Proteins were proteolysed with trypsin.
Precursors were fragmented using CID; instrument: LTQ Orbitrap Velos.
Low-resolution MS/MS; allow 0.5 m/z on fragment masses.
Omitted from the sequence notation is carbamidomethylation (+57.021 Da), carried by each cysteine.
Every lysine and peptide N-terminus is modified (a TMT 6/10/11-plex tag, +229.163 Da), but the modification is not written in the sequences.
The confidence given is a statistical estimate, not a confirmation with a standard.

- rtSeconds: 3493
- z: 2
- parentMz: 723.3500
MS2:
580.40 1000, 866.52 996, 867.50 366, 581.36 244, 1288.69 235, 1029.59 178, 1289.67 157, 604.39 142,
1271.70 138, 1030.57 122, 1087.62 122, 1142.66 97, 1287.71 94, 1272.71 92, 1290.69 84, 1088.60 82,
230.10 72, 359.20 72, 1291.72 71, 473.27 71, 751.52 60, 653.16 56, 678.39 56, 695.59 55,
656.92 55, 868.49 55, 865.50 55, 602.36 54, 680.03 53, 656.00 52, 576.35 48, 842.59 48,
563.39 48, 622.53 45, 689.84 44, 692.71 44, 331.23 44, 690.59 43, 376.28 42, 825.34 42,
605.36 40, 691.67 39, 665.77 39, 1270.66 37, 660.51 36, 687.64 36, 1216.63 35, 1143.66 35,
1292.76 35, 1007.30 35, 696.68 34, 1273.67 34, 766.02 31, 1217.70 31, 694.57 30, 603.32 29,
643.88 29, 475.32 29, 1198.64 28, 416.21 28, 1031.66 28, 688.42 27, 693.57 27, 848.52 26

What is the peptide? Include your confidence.
EGGMFDYIER
Confidence: confident, 99%

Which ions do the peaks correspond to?
359.20 [b_1] | 416.21 [b_2] | 473.27 [b_3] | 563.39 [y_4-NH3] | 576.35 [a_4] | 580.40 [y_4] | 581.36 [y_4 isotope] | 604.39 [b_4] | 605.36 [b_4 isotope] | 678.39 [y_5-NH3] | 695.59 [y_5] | 751.52 [b_5] | 842.59 [y_6] | 848.52 [b_6-H2O] | 866.52 [b_6] | 867.50 [b_6 isotope] | 1029.59 [b_7] | 1030.57 [y_8] | 1031.66 [y_8 isotope] | 1087.62 [y_9] | 1088.60 [y_9 isotope] | 1142.66 [b_8] | 1143.66 [b_8 isotope] | 1271.70 [b_9] | 1272.71 [b_9 isotope]